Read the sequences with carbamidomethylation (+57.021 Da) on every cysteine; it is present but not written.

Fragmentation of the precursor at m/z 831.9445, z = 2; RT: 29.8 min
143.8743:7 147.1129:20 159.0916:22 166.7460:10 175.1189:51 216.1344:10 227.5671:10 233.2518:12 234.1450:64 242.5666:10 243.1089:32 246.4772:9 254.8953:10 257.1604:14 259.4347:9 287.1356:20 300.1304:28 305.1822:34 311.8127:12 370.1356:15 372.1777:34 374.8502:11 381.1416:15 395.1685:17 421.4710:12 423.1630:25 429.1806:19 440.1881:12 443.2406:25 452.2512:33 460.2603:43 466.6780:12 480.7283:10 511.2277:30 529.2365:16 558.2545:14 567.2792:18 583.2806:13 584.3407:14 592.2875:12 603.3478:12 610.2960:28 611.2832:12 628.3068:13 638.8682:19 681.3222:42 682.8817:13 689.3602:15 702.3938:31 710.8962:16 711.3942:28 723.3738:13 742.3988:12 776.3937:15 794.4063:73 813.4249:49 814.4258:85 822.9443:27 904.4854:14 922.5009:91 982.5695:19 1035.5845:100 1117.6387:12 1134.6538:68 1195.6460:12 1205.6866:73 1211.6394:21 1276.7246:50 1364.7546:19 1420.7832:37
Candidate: GGQGSAAVIKLNDFASK (99%)
Share of listed intensity explained: 60%
Cleavages seen: 14 of 16
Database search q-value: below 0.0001
Protein match: Hypothetical lipoprotein (Fjoh_0823, A5FLQ8)
Position in protein: 350-366
Precursor neutral mass: 1661.874 Da
Ions assigned: y(1) at 147.1129, y(2)-18 at 216.1344, y(2) at 234.1450, b(3) at 243.1089, internal GSAA at 287.1356, b(4) at 300.1304, y(3) at 305.1822, b(5)-17 at 370.1356, b(6)-18 at 440.1881, y(4) at 452.2512, b(7)-18 at 511.2277, b(7) at 529.2365, y(5) at 567.2792, y(11)^2+ at 603.3478, b(8)-18 at 610.2960, b(8)-17 at 611.2832, b(8) at 628.3068, y(12)^2+ at 638.8682, y(6) at 681.3222, y(14)^2+ at 710.8962, b(9)-18 at 723.3738, y(7)-18 at 776.3937, y(7) at 794.4063, precursor-18^2+ at 822.9443, y(8)-18 at 904.4854, y(8) at 922.5009, b(11) at 982.5695, y(9) at 1035.5845, y(10) at 1134.6538, y(11) at 1205.6866, b(13) at 1211.6394, y(12) at 1276.7246, y(14) at 1420.7832

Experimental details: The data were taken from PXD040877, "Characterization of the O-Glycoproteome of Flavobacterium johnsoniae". Organism of origin: Flavobacterium johnsoniae UW101. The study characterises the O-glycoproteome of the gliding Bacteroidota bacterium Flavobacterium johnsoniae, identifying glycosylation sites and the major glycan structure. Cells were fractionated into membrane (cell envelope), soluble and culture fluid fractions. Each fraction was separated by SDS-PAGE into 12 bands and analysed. Conditions of this sample: strain: UW101; extract: SDS-PAGE gel bands, trypsin digest. The enzyme used for digestion was trypsin. MS/MS acquired on Orbitrap Fusion Lumos.